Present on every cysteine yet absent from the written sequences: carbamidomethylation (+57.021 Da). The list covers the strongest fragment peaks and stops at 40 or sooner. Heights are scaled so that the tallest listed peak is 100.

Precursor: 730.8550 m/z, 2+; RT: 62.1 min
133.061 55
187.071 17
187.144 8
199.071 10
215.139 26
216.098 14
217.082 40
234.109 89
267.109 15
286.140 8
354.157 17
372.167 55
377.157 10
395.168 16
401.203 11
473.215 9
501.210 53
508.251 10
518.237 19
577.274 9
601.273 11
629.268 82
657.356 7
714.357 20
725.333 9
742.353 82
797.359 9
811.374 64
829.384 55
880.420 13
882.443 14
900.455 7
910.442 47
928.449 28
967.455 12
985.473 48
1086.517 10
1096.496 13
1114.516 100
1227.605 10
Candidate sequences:
- AYHEQLSVGEITN [very strong]
Molecular formula: C63H97N17O23
Mass error: +0.8 ppm
Explained intensity: 92%
From protein: Tubulin alpha chain (g.28695, A0A1B6G7P2)
Neutral mass: 1459.695 Da
Peptide ends: one end was not made by the enzyme
Order taken from the database: A1-H3
Peak identities: 133.061: y1, 187.071: int. GE, 187.144: int. IT-CO, 215.139: int. IT, 216.098: y2-H2O, 217.082: y2-NH3, 234.109: y2, 267.109: int. HE, 286.140: int. VGE, 354.157: b3-H2O, 372.167: b3, 377.157: int. HEQ-H2O, 395.168: int. HEQ, 401.203: int. GEIT, 473.215: a4, 501.210: b4, 508.251: int. HEQL, 601.273: a5, 629.268: b5, 714.357: a6, 742.353: b6, 811.374: b7-H2O, 829.384: b7, 900.455: a8, 910.442: b8-H2O, 928.449: b8, 967.455: b9-H2O, 985.473: b9, 1086.517: a10, 1096.496: b10-H2O, 1114.516: b10, 1227.605: b11

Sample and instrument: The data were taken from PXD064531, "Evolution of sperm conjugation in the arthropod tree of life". Proteolysis: trypsin. The mass spectrometer was Orbitrap Fusion Lumos.